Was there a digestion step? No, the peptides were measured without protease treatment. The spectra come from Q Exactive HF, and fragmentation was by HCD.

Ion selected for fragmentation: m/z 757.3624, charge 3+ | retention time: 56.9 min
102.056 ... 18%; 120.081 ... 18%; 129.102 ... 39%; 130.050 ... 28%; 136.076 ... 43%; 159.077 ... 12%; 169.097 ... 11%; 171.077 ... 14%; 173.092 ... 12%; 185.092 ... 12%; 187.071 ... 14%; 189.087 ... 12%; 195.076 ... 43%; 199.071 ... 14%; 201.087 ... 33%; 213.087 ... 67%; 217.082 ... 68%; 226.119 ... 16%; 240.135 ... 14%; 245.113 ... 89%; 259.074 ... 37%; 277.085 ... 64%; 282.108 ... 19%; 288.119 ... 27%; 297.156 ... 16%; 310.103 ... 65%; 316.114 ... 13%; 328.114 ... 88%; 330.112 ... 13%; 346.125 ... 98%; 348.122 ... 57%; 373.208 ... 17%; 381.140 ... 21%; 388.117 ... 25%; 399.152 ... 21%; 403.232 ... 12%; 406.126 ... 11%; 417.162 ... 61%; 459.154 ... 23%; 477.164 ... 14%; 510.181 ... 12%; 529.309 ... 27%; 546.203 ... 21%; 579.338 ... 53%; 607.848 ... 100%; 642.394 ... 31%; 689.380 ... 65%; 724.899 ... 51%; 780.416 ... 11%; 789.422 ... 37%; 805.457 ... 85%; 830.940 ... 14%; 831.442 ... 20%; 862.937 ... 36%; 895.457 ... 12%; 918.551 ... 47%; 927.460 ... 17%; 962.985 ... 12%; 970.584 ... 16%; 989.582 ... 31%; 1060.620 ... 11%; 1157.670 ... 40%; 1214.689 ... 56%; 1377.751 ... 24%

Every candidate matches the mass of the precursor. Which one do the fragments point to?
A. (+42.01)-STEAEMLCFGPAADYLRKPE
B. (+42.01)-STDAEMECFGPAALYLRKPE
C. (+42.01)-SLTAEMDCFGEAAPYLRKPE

(B)

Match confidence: 0.90
Peaks accounted for: 102.056 a1 | 120.081 imm F | 130.050 b1 | 136.076 imm Y | 159.077 DA-CO internal | 169.097 PA internal | 173.092 AE-CO internal | 187.071 DA internal | 189.087 TD-CO internal | 199.071 TD-H2O internal | 201.087 AE internal | 213.087 b2-H2O | 217.082 TD internal | 226.119 GPA internal | 240.135 PAA internal | 245.113 y2 | 288.119 TDA internal | 297.156 GPAA internal | 316.114 DAE internal | 328.114 b3-H2O | 346.125 b3 | 373.208 y3 | 399.152 b4-H2O | 403.232 y6^2 | 417.162 b4 | 529.309 y4 | 546.203 b5 | 579.338 y10^2 | 607.848 y11^2 | 642.394 y5 | 805.457 y6 | 862.937 y15^2 | 989.582 y8 | 1060.620 y9 | 1157.670 y10 | 1214.689 y11